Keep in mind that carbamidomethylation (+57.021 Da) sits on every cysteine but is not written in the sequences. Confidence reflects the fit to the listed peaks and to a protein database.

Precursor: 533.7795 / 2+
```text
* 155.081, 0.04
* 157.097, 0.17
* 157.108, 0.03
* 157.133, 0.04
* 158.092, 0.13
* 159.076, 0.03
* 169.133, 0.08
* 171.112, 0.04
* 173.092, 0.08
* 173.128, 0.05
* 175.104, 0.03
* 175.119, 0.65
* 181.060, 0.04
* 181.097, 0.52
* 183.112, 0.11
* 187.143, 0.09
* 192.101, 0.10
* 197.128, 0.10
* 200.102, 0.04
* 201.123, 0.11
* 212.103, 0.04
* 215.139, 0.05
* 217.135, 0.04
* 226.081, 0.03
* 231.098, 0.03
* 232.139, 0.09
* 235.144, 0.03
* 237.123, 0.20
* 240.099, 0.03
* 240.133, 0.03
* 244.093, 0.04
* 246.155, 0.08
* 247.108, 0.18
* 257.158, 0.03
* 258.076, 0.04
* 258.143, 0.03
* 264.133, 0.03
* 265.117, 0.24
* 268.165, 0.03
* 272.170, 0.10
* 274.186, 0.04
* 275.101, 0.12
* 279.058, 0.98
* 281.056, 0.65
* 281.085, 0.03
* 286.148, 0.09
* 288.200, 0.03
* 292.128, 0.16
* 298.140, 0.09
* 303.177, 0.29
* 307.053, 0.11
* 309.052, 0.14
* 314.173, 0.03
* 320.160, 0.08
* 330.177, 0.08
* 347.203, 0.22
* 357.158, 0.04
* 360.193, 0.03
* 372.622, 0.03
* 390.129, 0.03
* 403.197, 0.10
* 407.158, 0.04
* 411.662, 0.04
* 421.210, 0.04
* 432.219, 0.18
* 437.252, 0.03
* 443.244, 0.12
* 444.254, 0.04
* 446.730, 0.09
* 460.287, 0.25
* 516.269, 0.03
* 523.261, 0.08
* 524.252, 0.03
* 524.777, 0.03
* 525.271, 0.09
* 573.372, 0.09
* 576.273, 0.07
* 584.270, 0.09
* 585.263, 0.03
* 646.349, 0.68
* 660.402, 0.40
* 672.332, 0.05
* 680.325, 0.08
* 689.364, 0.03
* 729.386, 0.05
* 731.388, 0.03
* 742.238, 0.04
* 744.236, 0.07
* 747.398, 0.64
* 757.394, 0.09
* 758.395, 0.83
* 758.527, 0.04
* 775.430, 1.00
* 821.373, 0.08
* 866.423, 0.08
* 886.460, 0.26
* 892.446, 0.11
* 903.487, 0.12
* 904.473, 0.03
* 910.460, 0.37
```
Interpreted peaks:
y1-H2O+: 157.108
y1-NH3+: 158.092
y1+: 175.119
y2+: 246.155
a2+: 264.133
b2-NH3+: 275.101
b2+: 292.128
y3-NH3+: 330.177
y3+: 347.203
b3-NH3+: 390.129
b3+: 407.158
y8-H2O++: 443.244
y4+: 460.287
p-H2O++: 524.777
y5+: 573.372
y6+: 660.402
y7-NH3+: 758.395
y7+: 775.430
y8-NH3+: 886.460
b8+: 892.446
y8+: 903.487
Peptide: YQDSLITAR
Estimated confidence: 99%
Modified residues: none; Theoretical neutral mass: 1065.5455 Da; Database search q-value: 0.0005

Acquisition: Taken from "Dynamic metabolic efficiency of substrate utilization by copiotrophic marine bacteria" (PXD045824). Organisms in this study: Alteromonas macleodii and Ruegeria pomeroyi DSS-3. Experimental condition: strain: DSS-3; material: cells; medium: acetate. Cleavage enzyme: trypsin. The experiment used Orbitrap Fusion as its mass spectrometer.